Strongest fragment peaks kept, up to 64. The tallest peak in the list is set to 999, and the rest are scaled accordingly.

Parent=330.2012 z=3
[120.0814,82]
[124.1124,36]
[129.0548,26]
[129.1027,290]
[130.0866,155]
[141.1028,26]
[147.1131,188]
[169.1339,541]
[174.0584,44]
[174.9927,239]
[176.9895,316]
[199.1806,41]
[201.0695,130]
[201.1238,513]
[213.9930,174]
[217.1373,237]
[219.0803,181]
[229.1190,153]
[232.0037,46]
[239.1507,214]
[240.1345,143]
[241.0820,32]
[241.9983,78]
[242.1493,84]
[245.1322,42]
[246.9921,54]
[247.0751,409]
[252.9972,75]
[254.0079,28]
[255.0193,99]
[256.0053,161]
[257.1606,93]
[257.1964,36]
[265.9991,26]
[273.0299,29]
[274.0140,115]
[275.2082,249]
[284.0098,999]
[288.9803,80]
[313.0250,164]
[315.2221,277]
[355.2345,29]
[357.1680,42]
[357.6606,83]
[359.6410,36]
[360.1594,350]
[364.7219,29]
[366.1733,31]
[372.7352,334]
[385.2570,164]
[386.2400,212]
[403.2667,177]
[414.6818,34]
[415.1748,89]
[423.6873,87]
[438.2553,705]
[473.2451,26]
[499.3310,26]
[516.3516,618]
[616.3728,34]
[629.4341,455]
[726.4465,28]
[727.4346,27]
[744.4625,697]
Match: LMDLLQKK
Est. probability: 0.99
Molecular formula: C44H81N11O12S | Theoretical neutral mass: 987.5787 Da | Intensity explained: 60% | Bonds covered: 7 of 7 | Protein: Probable ATP-dependent RNA helicase DDX41 (DDX41, Q9UJV9) | Protein positions: 324-331 | Organism: Homo sapiens | Precursor neutral mass: 987.582 Da | Residues whose order the peaks leave open: none
Labelled peaks: y1-H2O = 129.10; y1-NH3 = 130.09; y1 = 147.11; internal DL-CO = 201.12; a2 = 217.14; internal MD-CO = 219.08; internal DL = 229.12; internal LQ = 242.15; b2 = 245.13; internal MD = 247.08; internal QK = 257.16; y2-H2O = 257.20; y2 = 275.21; y5^2+ = 315.22; internal LLQ = 355.23; b3 = 360.16; y6^2+ = 372.74; y3-H2O = 385.26; y3-NH3 = 386.24; y3 = 403.27; y7^2+ = 438.26; b4 = 473.25; y4 = 516.35; y5 = 629.43; y6-H2O = 726.45; y6-NH3 = 727.43; y6 = 744.46

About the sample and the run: Source species: Homo sapiens. Digestion enzyme: trypsin. Peptides were fragmented with HCD.